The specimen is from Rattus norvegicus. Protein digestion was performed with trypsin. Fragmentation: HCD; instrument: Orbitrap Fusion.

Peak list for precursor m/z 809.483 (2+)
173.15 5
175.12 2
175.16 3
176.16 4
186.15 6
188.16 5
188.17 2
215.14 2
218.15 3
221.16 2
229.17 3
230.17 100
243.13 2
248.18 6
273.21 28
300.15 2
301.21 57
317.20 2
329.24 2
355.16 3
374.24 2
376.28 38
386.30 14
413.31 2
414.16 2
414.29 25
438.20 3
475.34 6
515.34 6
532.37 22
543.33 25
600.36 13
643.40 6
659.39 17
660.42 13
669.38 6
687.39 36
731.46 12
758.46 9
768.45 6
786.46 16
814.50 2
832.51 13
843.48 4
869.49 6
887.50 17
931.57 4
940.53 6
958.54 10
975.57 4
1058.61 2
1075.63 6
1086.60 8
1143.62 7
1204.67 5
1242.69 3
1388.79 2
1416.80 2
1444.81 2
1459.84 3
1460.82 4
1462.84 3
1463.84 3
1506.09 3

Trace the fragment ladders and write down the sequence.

Neutral mass 1616.951 Da (precursor m/z 809.483, 2+).

Reading the y ions from the C-terminus, with water plus a proton (19.018) as the start:
y1 376.28: +357.26 = K(+229.16)
y2 475.34: +99.06 = V
y3 532.37: +57.03 = G
y4 660.42: +128.05 = Q
y5 731.46: +71.04 = A
y6 832.51: +101.05 = T
y7 931.57: +99.06 = V
y9 1075.63: +144.06 = tentatively G + S, order unknown
y10 1204.67: +129.04 = E
The whole peptide (MH+) lies 413.29 above the last y ion, matching tentatively A + L/I, after taking off the terminal +229.16, order unknown

b series from the N-terminal end, starting value H+ (1.007):
b1 301.21: +300.20 = A with the terminal +229.16
b2 414.29: +113.08 = L/I
b3 543.33: +129.04 = E
b4 600.36: +57.03 = G
b5 687.39: +87.03 = S
b6 786.46: +99.07 = V
b7 887.50: +101.04 = T
b8 958.54: +71.04 = A
b9 1086.60: +128.06 = Q
b10 1143.62: +57.02 = G
b11 1242.69: +99.07 = V
From the final b ion to the full peptide (MH+, water subtracted): 357.26 = K(+229.16)

For the matched peptide, (+229.16)-AIEGSVTAQGVK(+229.16), the calculated mass is 1616.950 Da. Caveat: nothing in these steps tells L from I.

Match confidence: 0.99
Fragment matches:
ion	m/z
int(IE-CO)	215.14
tag ion	230.17
int(IE)	243.13
a1	273.21
int(IEG)	300.15
b1	301.21
y1	376.28
a2	386.30
b2	414.29
y2	475.34
a3	515.34
y3	532.37
b3	543.33
b4	600.36
y4-NH3	643.40
a5	659.39
y4	660.42
b5-H2O	669.38
b5	687.39
y5	731.46
a6	758.46
b6-H2O	768.45
b6	786.46
y6-H2O	814.50
y6	832.51
b7-H2O	869.49
b7	887.50
y7	931.57
b8-H2O	940.53
b8	958.54
y9-NH3	1058.61
y9	1075.63
b9	1086.60
b10	1143.62
y10	1204.67
b11	1242.69